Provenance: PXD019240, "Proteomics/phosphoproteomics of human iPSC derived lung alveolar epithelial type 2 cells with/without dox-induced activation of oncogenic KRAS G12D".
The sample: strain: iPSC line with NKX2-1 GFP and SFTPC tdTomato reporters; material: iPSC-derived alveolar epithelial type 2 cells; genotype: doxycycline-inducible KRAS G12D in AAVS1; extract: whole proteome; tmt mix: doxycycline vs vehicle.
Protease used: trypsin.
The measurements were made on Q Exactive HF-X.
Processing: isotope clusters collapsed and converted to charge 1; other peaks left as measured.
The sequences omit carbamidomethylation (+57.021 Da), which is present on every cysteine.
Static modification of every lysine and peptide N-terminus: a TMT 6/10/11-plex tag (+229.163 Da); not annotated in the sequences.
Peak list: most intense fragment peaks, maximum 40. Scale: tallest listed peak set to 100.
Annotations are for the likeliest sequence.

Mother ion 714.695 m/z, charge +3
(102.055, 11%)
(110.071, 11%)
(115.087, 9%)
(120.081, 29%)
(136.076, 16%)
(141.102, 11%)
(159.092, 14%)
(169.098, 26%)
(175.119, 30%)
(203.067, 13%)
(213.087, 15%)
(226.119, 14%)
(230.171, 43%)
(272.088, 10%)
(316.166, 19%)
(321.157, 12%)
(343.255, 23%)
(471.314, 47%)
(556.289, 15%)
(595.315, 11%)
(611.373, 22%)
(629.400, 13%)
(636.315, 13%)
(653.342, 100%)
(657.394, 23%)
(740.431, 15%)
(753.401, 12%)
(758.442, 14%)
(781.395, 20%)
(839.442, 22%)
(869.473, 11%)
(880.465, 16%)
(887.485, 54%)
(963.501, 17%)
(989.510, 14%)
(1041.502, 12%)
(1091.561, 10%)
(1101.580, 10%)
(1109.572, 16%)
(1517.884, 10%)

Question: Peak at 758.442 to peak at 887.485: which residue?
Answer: Taking the difference yields 129.043, in agreement with glutamate (E), residue mass 129.043.

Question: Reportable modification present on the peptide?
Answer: No modification to report.

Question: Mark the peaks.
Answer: 175.119 [y1]; 556.289 [y4]; 653.342 [y5]; 839.442 [y7]; 1041.502 [y9]; 343.255 [b1]; 471.314 [b2]; 657.394 [b3]; 758.442 [b4]; 887.485 [b5]; 1101.580 [b7]; 321.157 [y2-NH3]; 636.315 [y5-NH3]; 740.431 [b4-H2O]; 869.473 [b5-H2O]; 629.400 [a3]; 141.102 [PA-CO internal]; 169.098 [PA internal]; 203.067 [DS internal]; 316.166 [PAF internal]; 102.055 [imm(E)]; 120.081 [imm(F)]; 136.076 [imm(Y)]; 159.092 [imm(W)]; 230.171 [cleaved tag]

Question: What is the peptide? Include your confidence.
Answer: LQWTEVDSDSVPAFYR (0.99)

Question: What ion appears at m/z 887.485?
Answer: What appears at m/z 887.485 is b5, namely the first 5 residues (LQWTE), charge 1+.

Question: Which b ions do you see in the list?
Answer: b1, b2, b3, b4, b5 and b7.

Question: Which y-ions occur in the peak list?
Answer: y1, y4, y5, y7 and y9.